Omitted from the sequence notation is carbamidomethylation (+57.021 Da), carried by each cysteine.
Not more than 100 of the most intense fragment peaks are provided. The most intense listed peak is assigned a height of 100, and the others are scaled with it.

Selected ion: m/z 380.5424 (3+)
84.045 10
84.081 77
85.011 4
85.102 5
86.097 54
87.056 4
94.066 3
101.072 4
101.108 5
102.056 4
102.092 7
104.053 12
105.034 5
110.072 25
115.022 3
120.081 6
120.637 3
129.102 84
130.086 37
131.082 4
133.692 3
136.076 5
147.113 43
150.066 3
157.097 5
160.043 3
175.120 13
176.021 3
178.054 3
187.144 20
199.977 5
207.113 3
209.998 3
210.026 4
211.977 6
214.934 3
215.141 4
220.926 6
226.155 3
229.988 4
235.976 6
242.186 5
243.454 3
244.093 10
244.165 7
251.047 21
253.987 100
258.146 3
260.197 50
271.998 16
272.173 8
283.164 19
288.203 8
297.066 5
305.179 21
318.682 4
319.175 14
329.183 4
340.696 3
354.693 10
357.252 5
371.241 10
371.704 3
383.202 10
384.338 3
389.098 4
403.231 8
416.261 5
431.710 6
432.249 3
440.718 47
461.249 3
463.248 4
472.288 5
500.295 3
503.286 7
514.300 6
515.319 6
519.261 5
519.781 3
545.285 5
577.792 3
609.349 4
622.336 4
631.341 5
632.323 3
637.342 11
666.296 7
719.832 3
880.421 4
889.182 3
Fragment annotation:
mz,ion
147.113,y1 +K
260.197,y2 +L
432.249,y4 +GD
503.286,y5 +A
463.248,y8++ +REH
215.141,b2 +TL
371.241,b3 +R
637.342,b5 +EH
319.175,b5++
354.693,b6++ +A
383.202,b7++ +G
880.421,b8 +D
440.718,b8++
129.102,y1-H2O
130.086,y1-NH3
242.186,y2-H2O
622.336,y6-H2O
431.710,b8-H2O++
187.144,a2
609.349,a5
244.093,internal-AGD
84.045,E-H2O immonium
84.081,K-NH3 immonium
86.097,L/I immonium
101.108,K immonium
102.056,E immonium
110.072,H immonium
Sequence: TLREHAGDLK
ID confidence: high, 99%
Modifications: none; Precursor mass error: -3.6 ppm; Matched intensity: 56%; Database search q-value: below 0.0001

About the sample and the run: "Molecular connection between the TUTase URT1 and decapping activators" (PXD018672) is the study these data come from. The sample comes from Arabidopsis thaliana. The digesting enzyme was trypsin.